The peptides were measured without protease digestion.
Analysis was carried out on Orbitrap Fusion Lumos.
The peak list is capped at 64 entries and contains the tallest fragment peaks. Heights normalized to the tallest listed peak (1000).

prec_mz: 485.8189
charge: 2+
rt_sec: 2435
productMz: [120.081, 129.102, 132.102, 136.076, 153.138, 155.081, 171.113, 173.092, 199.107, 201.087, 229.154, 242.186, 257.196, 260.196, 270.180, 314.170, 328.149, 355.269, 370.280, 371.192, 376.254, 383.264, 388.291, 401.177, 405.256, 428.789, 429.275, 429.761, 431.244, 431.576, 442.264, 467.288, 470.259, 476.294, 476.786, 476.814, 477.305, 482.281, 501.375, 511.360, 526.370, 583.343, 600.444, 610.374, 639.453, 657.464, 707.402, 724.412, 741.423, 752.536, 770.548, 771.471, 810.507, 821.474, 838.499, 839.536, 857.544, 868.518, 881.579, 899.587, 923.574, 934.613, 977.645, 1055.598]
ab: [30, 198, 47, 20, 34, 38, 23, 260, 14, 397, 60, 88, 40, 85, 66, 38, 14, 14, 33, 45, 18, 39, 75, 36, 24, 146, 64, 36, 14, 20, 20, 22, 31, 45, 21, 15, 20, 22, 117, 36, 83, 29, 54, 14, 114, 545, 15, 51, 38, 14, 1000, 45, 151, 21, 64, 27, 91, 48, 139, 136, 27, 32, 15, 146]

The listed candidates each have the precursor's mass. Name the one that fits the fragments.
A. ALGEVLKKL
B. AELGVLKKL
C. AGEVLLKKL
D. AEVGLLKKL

AELGVLKKL, choice B. For the b and y ions, the match counts are 10 for A, 14 for B, 8 for C and 10 for D.

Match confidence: 99%
Explained peaks: 132.102 (y1) | 260.196 (y2) | 388.291 (y3) | 501.375 (y4) | 600.444 (y5) | 657.464 (y6) | 770.548 (y7) | 899.587 (y8) | 201.087 (b2) | 314.170 (b3) | 371.192 (b4) | 470.259 (b5) | 583.343 (b6) | 839.536 (b8) | 242.186 (y2-H2O) | 370.280 (y3-H2O) | 881.579 (y8-H2O) | 173.092 (a2) | 442.264 (a5) | 476.814 (p-H2O^2+) | 477.305 (p-NH3^2+) | 171.113 (internal LG) | 257.196 (internal KK) | 270.180 (internal LGV) | 383.264 (internal LGVL)